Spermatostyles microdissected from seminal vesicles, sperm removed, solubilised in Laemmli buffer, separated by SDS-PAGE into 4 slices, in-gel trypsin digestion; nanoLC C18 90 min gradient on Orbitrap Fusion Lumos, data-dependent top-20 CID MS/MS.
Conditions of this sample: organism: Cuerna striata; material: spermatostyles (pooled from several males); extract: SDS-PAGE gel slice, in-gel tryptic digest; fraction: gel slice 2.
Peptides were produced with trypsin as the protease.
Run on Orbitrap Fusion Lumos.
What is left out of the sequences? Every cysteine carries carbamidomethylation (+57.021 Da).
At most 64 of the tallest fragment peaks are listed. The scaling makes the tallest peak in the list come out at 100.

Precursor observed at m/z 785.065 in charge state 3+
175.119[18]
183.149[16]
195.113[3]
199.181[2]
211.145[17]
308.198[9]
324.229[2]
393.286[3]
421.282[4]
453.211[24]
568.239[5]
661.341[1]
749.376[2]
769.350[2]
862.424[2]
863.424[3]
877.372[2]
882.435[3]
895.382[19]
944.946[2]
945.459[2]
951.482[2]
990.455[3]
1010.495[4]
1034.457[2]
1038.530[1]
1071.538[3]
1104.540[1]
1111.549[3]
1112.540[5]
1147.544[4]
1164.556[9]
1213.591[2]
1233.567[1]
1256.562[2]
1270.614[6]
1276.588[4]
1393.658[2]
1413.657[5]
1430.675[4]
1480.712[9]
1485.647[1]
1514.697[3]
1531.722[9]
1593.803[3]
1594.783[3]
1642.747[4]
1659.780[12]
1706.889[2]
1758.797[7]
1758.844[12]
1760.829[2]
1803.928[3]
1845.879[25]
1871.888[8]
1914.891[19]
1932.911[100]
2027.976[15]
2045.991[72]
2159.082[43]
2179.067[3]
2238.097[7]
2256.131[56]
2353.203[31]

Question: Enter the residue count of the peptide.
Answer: 20 residues.

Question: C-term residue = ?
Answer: R, arginine.

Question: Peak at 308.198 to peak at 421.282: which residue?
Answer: The separation is 113.084, consistent with leucine or isoleucine (L/I) at residue mass 113.084.

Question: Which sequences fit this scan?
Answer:
1. PPLISSVQTHELRPTEDYDR, probability 99%

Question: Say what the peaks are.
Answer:
1932.91  y16+
2045.99  y17+
2256.13  y19+
2159.08  y18+
1845.88  y15+
453.21  y3+
895.38  y7+
1914.89  y16-H2O+
175.12  y1+
211.15  internal-PL
183.15  internal-PL-CO
2027.98  y17-H2O+
1659.78  y13+
1758.84  y14+
1531.72  y12+
308.20  b3+
1413.66  y11-NH3+
568.24  y4+
1430.68  y11+
421.28  b4+
1276.59  y10-NH3+
1147.54  y9-NH3+
1642.75  y13-NH3+
393.29  a4+
195.11  b2+
2179.07  b19+
1514.70  y12-NH3+
1071.54  y18-NH3++
1034.46  y8-NH3+
324.23  internal-PLI
877.37  y7-H2O+

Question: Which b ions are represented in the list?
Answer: b2, b3, b4 and b19.

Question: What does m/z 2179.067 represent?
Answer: Peak m/z 2179.067 -> b19+: the first 19 residues (PPLISSVQTHELRPTEDYD), charge 1+.

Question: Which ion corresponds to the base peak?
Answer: The annotation at m/z 1932.911 is y16+, which stands for the last 16 residues (SSVQTHELRPTEDYDR), charge 1+.